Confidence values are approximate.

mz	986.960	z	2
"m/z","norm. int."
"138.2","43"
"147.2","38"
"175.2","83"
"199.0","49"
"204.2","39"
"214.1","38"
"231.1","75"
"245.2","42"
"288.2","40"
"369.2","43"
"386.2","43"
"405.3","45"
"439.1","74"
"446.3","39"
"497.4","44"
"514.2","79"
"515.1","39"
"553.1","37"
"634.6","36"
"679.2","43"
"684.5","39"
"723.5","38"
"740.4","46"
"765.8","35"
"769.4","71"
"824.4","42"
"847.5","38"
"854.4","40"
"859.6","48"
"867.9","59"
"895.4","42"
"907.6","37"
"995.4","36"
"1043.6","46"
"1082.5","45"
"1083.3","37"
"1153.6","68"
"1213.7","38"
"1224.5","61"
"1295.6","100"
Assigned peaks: y1 = 175.2, y2 = 288.2, y8 = 995.4, y9 = 1082.5, y10 = 1153.6, y11 = 1224.5, y12 = 1295.6, b2-H2O = 199.0, b4-H2O = 369.2, y9 isotope = 1083.3
Likeliest peptide: ESLGQYAAASQSC(cam)NFALR, probability 99%
Modifications: carbamidomethylation on C13
Elemental formula: C83H129N25O29S
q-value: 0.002
Cleavage: one end was not made by the enzyme

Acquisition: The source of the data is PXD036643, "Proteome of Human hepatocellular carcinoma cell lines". Sample species: Homo sapiens. Experimental condition: run type: fraction series; strain: HCCLM3; material: cultured cells; health: hepatocellular carcinoma; medium: DMEM with 10% fetal bovine serum; extract: whole-cell lysate tryptic peptides, high-pH reversed-phase fractionated; fraction: 6. Protein cleavage by trypsin. Recorded with HCD fragmentation (instrument: Q Exactive HF). Low-resolution MS/MS; allow 0.5 m/z on fragment masses.